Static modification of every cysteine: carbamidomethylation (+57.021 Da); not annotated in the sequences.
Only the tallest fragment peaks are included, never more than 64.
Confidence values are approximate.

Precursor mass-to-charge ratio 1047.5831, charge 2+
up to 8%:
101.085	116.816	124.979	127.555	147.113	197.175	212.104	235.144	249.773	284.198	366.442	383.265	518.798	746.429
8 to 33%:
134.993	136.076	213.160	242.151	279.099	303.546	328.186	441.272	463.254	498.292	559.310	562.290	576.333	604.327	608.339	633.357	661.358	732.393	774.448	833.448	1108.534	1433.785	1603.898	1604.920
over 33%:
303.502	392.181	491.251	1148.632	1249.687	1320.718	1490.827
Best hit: YDLVLGIATPSATALAQYVK, confident
Elemental formula: C97H156N22O29
Error: +5.1 ppm
Intensity explained: 67%
Cleavages seen: 10 of 19
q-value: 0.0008
Source protein: ABC transporter substrate-binding protein (KB449_26775, A0ABT6TNZ4)
Position in protein: 118-137
Neutral mass: 2093.152 Da
Residues the ladder does not order: Y1-D2, P10-L15, A16-V19
Ion assignments: 136.08 = imm. Y, 147.11 = y1, 213.16 = internal LV, 242.15 = internal GIA, 279.10 = b2, 284.20 = internal LGI, 328.19 = internal DLV, 383.27 = internal LVLG, 392.18 = b3, 441.27 = internal DLVL, 463.25 = a4, 491.25 = b4, 604.33 = b5, 608.34 = y5, 661.36 = b6, 774.45 = b7, 1148.63 = y11, 1249.69 = y12, 1320.72 = y13, 1433.79 = y14, 1490.83 = y15, 1603.90 = y16

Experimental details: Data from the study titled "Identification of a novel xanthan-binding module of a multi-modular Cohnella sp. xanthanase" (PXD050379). The material is from Cohnella sp. Sample details: strain: 56 VKM B-36720; genome: JAZDQE000000000; material: culture supernatant (secretome); extract: in-gel tryptic digest. Digest: trypsin. Instrument = Q Exactive HF; fragmentation = HCD.